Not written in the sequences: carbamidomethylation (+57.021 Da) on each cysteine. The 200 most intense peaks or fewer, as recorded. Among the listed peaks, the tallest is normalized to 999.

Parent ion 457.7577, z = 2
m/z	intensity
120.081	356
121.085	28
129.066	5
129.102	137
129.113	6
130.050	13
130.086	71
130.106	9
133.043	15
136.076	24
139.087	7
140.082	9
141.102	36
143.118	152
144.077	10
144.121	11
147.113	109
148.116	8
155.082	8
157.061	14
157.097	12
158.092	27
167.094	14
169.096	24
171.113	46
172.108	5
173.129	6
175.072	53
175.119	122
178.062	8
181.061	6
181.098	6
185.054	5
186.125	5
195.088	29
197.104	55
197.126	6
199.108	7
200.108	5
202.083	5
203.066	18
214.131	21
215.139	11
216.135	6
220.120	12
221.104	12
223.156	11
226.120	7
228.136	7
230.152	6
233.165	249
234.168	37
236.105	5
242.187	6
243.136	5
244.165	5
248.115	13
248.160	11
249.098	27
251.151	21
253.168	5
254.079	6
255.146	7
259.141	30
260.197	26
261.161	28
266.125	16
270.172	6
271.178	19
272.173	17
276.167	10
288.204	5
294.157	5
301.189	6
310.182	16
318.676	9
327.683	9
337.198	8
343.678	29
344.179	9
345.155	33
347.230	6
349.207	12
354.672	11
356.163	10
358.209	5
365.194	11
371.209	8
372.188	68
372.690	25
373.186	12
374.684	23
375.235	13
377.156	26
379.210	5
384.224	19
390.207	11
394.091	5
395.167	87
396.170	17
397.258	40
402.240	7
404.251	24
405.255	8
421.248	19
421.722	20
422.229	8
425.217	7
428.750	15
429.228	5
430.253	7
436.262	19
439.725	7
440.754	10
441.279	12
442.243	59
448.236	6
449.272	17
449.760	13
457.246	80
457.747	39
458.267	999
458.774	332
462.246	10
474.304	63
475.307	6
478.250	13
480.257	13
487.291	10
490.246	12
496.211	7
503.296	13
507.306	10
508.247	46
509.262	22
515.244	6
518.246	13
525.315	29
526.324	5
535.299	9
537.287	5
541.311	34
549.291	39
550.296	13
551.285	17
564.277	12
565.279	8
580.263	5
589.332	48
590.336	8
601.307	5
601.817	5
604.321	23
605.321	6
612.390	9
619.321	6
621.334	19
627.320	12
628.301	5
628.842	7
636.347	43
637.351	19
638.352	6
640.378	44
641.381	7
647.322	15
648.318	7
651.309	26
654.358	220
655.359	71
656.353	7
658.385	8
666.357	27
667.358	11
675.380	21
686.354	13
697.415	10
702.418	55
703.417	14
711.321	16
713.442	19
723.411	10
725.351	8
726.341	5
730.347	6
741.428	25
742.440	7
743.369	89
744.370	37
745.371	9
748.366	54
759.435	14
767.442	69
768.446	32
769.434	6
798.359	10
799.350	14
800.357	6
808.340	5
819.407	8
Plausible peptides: {"FIEQHIK": 0.99}
Modifications: none
Backbone bonds with an ion: 6 of 6
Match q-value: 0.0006
Source protein: Ribonuclease A-domain domain-containing protein (A0A8C4EP39)
Position in protein: 29-35
Species: Dicentrarchus labrax
Observed mass: 913.501 Da
Order not fixed by the main ion series: none
Marked peaks: 120.081 Imm-F, 121.085 Imm-F isotope, 129.102 y1-H2O, 130.086 y1-NH3, 147.113 y1, 148.116 y1 isotope, 233.165 a2, 234.168 a2 isotope, 242.187 y2-H2O, 260.197 y2, 261.161 b2, 318.676 y5-H2O++, 327.683 y5++, 372.188 b3-H2O, 377.156 EQH-H2O internal, 379.210 QHI internal, 384.224 y6++, 390.207 b3, 395.167 EQH internal, 396.170 EQH internal isotope, 397.258 y3, 507.306 y4-H2O, 525.315 y4, 636.347 y5-H2O, 637.351 y5-H2O isotope, 638.352 y5-H2O 2nd isotope, 654.358 y5, 655.359 y5 isotope, 767.442 y6, 768.446 y6 isotope
Likely also present: GRIDVVTR (2+), giving 175.119 y1, 214.131 b2, 276.167 y2, 375.235 y3, 442.243 b4, 474.304 y4, 541.311 b5, 589.332 y5, 640.378 b6, 702.418 y6, 741.428 b7

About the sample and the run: Organism: Dicentrarchus labrax. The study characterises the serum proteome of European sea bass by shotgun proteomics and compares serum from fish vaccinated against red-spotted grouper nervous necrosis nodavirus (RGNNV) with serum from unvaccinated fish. The digesting enzyme was trypsin. For these measurements the instrument was Orbitrap Exploris 480.